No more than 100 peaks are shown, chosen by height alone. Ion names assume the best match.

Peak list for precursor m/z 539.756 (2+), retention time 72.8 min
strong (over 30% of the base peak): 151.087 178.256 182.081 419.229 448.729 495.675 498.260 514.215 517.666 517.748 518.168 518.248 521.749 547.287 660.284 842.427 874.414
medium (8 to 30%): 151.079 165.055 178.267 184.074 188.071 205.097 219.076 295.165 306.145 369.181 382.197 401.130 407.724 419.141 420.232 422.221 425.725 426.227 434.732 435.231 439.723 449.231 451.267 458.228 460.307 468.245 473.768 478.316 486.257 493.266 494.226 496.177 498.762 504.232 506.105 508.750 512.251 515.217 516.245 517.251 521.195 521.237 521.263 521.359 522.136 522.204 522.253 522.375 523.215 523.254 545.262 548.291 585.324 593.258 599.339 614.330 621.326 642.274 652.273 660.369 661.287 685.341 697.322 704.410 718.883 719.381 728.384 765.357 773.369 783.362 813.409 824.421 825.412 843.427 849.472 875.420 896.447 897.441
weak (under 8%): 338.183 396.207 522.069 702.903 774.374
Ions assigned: y1 +W = 205.10, y2 +T = 306.15, y3 +L = 419.23, y4 +Q = 547.29, y5 +I = 660.37, b4 = 419.14, b6 +IQ = 660.28, b7 +L = 773.37, b8 +T = 874.41, b4-18 = 401.13, b5-18 = 514.22, b6-18 = 642.27, int SEIQ = 458.23, y3 iso1 = 420.23, b5-18 iso1 = 515.22, y4 iso1 = 548.29, b6 iso1 = 661.29, b7 iso1 = 774.37, b8 iso1 = 875.42
First choice: SDSEIQLTW, 0.99
Cleavages seen: 5 of 8 | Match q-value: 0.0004 | Species: Homo sapiens | Residues whose order the peaks leave open: S1-E4
Probably mixed in: AEYGLYSIY, charge 2, m/z 539.76; its peaks: y1 = 182.08, y2 = 295.17, y3 = 382.20, y4 = 545.26, b6 = 697.32, b8 = 897.44

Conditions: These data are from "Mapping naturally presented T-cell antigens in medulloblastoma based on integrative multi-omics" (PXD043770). Sample origin: Homo sapiens. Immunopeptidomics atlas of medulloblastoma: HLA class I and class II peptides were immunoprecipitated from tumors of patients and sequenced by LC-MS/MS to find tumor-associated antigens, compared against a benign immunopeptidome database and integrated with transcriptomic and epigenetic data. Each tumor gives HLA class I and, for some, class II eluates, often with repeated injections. Sample preparation did not include digestion with a protease. Instrument: Orbitrap Fusion Lumos; fragmentation: CID.